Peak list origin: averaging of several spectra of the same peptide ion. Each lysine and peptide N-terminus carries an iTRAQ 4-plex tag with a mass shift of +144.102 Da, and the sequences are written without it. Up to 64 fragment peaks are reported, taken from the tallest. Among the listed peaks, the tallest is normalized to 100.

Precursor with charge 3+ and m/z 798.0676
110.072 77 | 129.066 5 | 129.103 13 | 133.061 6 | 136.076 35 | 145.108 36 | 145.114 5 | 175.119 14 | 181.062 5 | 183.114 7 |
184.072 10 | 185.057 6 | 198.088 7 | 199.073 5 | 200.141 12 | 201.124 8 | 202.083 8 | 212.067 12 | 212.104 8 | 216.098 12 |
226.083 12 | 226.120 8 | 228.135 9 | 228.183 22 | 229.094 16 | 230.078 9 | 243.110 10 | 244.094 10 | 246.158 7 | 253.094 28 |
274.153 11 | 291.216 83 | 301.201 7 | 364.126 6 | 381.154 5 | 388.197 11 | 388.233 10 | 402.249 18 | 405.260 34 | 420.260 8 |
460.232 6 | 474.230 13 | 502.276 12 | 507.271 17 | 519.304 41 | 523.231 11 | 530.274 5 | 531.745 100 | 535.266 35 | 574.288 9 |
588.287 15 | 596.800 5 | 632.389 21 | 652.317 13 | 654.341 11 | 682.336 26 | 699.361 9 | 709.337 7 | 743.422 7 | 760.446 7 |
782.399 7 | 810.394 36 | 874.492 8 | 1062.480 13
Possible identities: {"ENFFQHDIQNTNQINNK": "99%"}
Mods: only the fixed ones
Calculated monoisotopic mass: 2391.1811 Da
Bonds covered: 16 of 16
Protein match: Metacaspase-2 (MCA2, Q8IL84)
Residues the ladder does not order: none
Interpreted peaks: Imm-H (110.072) | tag ion (145.108) | internal NT-H2O (198.088) | internal IN-CO (200.141) | internal NT (216.098) | internal IN (228.135) | internal NN (229.094) | internal QN (243.110) | a1 (246.158) | internal HD (253.094) | b1 (274.153) | y1 (291.216) | internal QHD (381.154) | b2 (388.197) | y2-NH3 (388.233) | y2 (405.260) | b6^2+ (474.230) | y3-NH3 (502.276) | a3 (507.271) | y3 (519.304) | b7-NH3^2+ (523.231) | b7^2+ (531.745) | b3 (535.266) | b8^2+ (588.287) | y4 (632.389) | b9^2+ (652.317) | a4 (654.341) | b4 (682.336) | b10^2+ (709.337) | y5-NH3 (743.422) | y5 (760.446) | a5 (782.399) | b5 (810.394) | y6 (874.492) | b7 (1062.480)

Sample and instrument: The material is from Plasmodium falciparum. The fragmentation method was HCD.